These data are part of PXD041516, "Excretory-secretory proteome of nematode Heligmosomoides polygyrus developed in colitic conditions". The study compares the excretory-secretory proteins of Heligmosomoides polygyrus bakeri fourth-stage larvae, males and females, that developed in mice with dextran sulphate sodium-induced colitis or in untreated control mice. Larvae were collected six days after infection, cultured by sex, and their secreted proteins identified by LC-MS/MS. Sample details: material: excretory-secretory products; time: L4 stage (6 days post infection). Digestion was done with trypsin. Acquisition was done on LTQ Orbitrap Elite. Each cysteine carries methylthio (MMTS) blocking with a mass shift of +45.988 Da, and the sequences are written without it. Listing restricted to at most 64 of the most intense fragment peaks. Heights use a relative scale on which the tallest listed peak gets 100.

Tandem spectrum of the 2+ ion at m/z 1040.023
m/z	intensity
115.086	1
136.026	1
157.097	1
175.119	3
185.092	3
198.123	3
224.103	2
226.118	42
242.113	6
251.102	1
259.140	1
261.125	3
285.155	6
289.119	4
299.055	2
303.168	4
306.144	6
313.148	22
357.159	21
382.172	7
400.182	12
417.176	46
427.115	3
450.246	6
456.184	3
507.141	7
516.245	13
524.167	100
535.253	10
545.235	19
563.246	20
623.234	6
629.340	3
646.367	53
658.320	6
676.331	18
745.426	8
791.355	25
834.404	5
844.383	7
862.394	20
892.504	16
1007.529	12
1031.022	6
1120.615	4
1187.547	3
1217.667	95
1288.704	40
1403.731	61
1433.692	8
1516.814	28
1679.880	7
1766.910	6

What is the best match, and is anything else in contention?
PSGASYIDAPIDFVPVFQR (0.90)

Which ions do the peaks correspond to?
157.097 a_2; 175.119 y_1; 185.092 b_2; 224.103 b_3-H2O; 242.113 b_3; 251.102 internal SY; 285.155 a_4; 313.148 b_4; 382.172 b_5-H2O; 400.182 b_5; 450.246 y_3; 535.253 a_6; 545.235 b_6-H2O; 563.246 b_6; 629.340 y_5-NH3; 646.367 y_5; 658.320 b_7-H2O; 676.331 b_7; 791.355 b_8; 834.404 a_9; 844.383 b_9-H2O; 862.394 b_9; 892.504 y_7; 1007.529 y_8; 1031.022 precursor-H2O++; 1120.615 y_9; 1187.547 b_12; 1217.667 y_10; 1288.704 y_11; 1403.731 y_12; 1433.692 b_14; 1516.814 y_13; 1679.880 y_14; 1766.910 y_15

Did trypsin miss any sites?
Missed sites: 0.